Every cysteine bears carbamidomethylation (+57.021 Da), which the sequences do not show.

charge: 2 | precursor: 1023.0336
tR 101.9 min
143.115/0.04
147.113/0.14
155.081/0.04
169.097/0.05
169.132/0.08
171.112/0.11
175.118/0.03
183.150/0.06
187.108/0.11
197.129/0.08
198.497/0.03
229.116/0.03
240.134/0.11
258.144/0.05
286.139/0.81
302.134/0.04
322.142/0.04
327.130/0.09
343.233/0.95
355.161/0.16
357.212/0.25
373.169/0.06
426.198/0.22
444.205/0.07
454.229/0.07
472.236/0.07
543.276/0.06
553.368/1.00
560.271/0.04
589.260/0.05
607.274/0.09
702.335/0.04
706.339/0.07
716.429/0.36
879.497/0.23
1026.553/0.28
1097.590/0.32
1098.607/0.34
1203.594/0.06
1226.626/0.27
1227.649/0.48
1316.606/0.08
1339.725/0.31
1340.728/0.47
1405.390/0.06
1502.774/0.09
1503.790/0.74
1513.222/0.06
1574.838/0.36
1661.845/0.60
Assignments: {"y1": 147.113, "y3": 343.233, "y5": 553.368, "y6": 716.429, "y7": 879.497, "y8": 1026.553, "y9": 1097.590, "y10": 1226.626, "y11": 1339.725, "y12": 1502.774, "b2": 171.112, "b3": 286.139, "b5": 472.236, "b6": 543.276, "b7": 706.339, "b5-H2O": 454.229, "a3": 258.144, "int VS-H2O": 169.097, "int PV-CO": 169.132, "int VS": 187.108, "int PV": 197.129, "int DVS": 302.134, "int ADVS": 373.169, "y11+i": 1340.728}
Candidate sequences:
- VADVSAYLEAFYYPLPVK (strong, 85%)
- VADSVAYLEAFYYPLPVK (very weak, 10%)
Two adjacent residues could be the other way round.
Calculated mass: 2044.0557 Da
Precursor error: -1.5 ppm
Matched intensity: 59%
Protein match: Archaemetzincin-2 (SMACR_05646, A0A8S8ZF93)

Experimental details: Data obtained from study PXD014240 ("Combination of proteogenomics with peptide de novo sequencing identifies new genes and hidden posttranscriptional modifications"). The specimen is from Sordaria macrospora. Experimental condition: strain: R19027 (wild type); genotype: wild type; genome: PRJNA391581; material: mycelium; time: 7 days; medium: BMM liquid medium; method: trypsin digestion, pH 8. Protease used: trypsin.